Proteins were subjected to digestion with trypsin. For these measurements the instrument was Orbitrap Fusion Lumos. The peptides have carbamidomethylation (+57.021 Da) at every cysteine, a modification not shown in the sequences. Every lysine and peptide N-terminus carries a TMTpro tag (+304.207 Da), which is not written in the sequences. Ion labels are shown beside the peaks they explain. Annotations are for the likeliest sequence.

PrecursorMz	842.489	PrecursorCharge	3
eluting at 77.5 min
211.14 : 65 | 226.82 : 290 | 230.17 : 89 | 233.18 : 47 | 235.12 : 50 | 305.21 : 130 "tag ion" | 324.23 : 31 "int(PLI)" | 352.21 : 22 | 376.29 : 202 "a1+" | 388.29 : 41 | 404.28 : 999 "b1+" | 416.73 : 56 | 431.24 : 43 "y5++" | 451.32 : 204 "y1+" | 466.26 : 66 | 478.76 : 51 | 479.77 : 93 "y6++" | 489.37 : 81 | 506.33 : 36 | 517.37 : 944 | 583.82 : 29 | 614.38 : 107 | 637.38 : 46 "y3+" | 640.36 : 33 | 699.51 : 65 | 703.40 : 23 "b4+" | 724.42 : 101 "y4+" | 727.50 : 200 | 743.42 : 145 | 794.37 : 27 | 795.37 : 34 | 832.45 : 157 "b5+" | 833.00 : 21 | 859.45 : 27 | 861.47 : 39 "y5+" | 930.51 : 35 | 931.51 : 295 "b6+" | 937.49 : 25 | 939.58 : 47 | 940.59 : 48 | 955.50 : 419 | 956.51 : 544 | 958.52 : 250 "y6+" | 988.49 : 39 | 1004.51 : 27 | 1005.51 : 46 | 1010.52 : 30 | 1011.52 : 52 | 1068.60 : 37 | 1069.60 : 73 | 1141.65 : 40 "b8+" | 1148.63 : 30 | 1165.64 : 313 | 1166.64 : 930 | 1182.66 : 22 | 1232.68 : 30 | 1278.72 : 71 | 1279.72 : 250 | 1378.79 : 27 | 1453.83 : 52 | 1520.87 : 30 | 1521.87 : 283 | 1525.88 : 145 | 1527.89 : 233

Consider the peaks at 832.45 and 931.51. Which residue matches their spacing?
Observed 99.06, residue mass 99.07, matched to valine (V).

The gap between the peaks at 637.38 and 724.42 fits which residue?
That is a gap of 87.04, so it matches serine (S) (residue mass 87.03).

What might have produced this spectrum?
VNANEVPLIVTIPHSGEK
Assignment confidence: very strong